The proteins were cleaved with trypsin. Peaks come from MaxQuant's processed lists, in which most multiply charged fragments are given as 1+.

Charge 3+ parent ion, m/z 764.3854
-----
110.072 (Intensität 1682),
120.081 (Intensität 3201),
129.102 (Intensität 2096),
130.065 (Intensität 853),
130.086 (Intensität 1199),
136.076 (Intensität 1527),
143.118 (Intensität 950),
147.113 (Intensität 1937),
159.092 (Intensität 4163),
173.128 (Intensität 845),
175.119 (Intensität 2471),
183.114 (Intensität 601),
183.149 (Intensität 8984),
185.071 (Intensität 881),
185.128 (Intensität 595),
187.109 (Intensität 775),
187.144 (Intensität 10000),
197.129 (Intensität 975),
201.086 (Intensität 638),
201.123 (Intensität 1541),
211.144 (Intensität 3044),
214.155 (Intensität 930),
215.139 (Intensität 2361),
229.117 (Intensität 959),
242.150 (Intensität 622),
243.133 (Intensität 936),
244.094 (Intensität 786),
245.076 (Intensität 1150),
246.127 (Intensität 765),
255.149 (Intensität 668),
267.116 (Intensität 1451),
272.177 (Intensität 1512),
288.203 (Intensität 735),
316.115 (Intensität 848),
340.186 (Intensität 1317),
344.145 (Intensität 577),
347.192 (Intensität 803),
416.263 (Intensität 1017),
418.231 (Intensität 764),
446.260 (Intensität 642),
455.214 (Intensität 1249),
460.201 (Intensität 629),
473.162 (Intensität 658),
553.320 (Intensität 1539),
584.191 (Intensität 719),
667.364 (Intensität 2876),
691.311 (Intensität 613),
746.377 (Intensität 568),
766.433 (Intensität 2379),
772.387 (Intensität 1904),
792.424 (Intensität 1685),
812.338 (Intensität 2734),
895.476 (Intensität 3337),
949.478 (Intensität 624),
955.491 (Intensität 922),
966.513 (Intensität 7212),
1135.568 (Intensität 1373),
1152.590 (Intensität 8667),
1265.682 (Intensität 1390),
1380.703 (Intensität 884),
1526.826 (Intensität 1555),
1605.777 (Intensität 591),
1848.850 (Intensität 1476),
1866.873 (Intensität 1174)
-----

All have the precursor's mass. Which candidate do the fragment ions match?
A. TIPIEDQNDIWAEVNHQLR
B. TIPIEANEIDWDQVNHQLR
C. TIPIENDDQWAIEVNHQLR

Candidate A.

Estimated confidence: 99%
Identified fragments: 175.119 -> y1, 288.203 -> y2, 416.263 -> y3, 553.320 -> y4, 667.364 -> y5, 766.433 -> y6, 895.476 -> y7, 966.513 -> y8, 1152.590 -> y9, 1265.682 -> y10, 1380.703 -> y11, 1866.873 -> y15, 215.139 -> b2, 949.478 -> y8-17, 1135.568 -> y9-17, 1605.777 -> y13-17, 1848.850 -> y15-18, 197.129 -> b2-18, 187.144 -> a2, 183.149 -> internal IP-28, 201.086 -> internal AE, 201.123 -> internal DI-28, 211.144 -> internal IP, 214.155 -> internal QL-28, 229.117 -> internal DI, 242.150 -> internal QL, 243.133 -> internal IE, 244.094 -> internal DQ, 245.076 -> internal ED, 340.186 -> internal PIE, 455.214 -> internal PIED, 473.162 -> internal DQND, 110.072 -> imm(H), 159.092 -> imm(W)